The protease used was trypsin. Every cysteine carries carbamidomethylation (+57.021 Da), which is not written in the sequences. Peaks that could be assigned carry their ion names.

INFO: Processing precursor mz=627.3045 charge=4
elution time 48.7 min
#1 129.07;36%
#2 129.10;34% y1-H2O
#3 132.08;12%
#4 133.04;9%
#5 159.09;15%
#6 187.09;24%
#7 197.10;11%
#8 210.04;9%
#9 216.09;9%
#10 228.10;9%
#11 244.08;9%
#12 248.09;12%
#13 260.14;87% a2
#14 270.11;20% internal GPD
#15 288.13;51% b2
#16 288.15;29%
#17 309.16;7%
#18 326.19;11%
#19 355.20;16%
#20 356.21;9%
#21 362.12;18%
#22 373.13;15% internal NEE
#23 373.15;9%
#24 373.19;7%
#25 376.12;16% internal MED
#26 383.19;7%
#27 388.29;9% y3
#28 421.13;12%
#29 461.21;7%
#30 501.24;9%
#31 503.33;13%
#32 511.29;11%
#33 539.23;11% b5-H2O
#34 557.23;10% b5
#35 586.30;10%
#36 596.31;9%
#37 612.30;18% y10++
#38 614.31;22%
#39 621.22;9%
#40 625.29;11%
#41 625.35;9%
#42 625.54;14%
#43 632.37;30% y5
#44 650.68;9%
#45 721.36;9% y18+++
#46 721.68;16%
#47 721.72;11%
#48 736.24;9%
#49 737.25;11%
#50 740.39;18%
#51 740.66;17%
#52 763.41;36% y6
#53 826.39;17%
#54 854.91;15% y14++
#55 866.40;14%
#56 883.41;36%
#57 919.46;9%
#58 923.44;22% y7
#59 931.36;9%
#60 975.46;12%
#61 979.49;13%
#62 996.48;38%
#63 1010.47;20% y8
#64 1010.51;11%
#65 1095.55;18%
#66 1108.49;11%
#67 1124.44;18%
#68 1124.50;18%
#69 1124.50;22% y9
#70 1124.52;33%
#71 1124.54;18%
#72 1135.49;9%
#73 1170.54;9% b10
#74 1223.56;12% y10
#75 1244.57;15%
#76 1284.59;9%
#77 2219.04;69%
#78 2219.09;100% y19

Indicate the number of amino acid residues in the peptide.
21 residues long.

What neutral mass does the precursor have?
Neutral mass = 4 × (m/z − 1.00728) = 2505.189 Da.

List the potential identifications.
TWGPDIKNEELVNSCMEDIKK
Confidence in the match: 99%

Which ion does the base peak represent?
Ion: y19. m/z: 2219.09. Corresponds to the last 19 residues (GPDIKNEELVNSCMEDIKK), charge 1+.

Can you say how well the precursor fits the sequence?
We calculate m/z 627.3043, so the error is +0.4 ppm.